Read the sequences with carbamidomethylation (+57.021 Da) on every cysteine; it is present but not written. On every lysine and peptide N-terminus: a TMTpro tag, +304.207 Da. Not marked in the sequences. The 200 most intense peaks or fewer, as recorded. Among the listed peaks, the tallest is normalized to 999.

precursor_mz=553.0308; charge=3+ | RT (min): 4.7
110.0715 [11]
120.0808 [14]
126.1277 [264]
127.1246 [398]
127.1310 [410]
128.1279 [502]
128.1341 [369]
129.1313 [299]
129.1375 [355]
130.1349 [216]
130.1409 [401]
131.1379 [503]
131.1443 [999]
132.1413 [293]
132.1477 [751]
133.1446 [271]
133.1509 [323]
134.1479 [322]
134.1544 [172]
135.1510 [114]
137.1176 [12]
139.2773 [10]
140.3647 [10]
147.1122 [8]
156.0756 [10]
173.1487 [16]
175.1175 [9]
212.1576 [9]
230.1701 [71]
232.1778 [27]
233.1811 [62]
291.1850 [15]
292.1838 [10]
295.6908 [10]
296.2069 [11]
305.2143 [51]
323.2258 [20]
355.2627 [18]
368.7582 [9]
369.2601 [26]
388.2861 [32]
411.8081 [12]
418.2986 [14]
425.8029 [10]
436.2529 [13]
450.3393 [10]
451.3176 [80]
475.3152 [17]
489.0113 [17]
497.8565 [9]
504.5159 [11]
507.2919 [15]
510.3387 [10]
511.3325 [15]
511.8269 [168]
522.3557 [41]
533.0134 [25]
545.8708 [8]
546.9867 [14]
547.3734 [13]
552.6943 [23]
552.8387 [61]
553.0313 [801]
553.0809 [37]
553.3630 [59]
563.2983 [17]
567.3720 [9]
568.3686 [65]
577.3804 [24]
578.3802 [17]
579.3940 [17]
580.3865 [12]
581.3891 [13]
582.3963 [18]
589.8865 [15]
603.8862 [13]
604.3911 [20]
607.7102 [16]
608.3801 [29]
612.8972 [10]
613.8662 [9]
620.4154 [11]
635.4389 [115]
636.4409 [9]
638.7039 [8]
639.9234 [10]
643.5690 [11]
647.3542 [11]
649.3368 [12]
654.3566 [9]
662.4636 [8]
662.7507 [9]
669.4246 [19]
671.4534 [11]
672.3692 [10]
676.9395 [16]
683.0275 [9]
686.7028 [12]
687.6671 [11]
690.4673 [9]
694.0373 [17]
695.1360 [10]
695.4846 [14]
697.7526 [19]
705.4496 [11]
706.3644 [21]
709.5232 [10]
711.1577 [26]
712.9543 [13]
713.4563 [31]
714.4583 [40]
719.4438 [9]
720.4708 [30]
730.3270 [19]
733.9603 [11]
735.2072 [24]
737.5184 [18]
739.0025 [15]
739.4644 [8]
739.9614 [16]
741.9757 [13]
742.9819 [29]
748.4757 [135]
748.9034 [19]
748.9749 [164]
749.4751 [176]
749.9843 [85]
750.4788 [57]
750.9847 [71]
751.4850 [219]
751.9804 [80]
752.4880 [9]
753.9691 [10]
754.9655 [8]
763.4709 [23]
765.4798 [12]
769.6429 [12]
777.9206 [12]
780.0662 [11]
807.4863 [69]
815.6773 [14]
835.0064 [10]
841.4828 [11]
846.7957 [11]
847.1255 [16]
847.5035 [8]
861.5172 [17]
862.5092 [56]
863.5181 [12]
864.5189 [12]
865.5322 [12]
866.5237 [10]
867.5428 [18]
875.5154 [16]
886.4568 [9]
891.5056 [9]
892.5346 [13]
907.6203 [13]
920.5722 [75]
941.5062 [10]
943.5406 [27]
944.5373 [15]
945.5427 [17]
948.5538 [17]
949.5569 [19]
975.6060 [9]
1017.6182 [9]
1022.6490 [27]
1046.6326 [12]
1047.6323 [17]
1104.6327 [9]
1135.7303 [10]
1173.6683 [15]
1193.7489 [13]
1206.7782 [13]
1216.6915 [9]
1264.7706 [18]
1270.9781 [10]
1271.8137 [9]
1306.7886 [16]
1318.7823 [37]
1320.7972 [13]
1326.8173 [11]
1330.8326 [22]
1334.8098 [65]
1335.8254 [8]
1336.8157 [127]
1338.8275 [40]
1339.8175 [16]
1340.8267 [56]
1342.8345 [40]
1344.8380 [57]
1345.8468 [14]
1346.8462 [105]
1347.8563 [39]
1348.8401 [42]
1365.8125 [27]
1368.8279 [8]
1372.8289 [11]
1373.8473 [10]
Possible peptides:
#1 KLDGLAK, fairly confident
#2 KLGDLAK, doubtful
Two adjacent residues could be the other way round.
Modifications: only the fixed ones; Molecular formula: C57[13C]21H136N12[15N]6O19; Calculated mass: 1656.0756 Da; Precursor mass error: -3.0 ppm; Intensity explained: 69%; Cleavages seen: 5 of 6; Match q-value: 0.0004; Neutral mass: 1656.071 Da; Stretches of unproven order: D3-G4
Labelled peaks (top candidate): y1 at 451.3176, y2 at 522.3557, y3 at 635.4389, y5 at 807.4863, y6 at 920.5722, b1 at 737.5184, b1^2+ at 369.2601, b2^2+ at 425.8029, b4 at 1022.6490, b4^2+ at 511.8269, b5 at 1135.7303, b5^2+ at 568.3686, b6 at 1206.7782, b6^2+ at 603.8862, a1 at 709.5232, precursor^3+ at 553.0313, tag ion at 305.2143, tag reporter at 126.1277, tag reporter at 127.1246, tag reporter at 127.1310, tag reporter at 128.1279, tag reporter at 128.1341, tag reporter at 129.1313, tag reporter at 129.1375, tag reporter at 130.1349, tag reporter at 130.1409, tag reporter at 131.1379, tag reporter at 131.1443, tag reporter at 132.1413, tag reporter at 132.1477, tag reporter at 133.1446, tag reporter at 133.1509, tag reporter at 134.1479, tag reporter at 134.1544, tag reporter at 135.1510, precursor^3+ isotope at 553.3630, y3 isotope at 636.4409

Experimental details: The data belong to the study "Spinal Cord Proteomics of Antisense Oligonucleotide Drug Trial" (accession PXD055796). The biological source of the sample is Homo sapiens. Sample conditions: run type: fraction series; material: spinal cord tissue; extract: high-pH reversed-phase peptide fraction; fraction: 28. The protein sample was treated with trypsin for digestion. The mass spectrometer used was Orbitrap Astral, with HCD as the fragmentation method.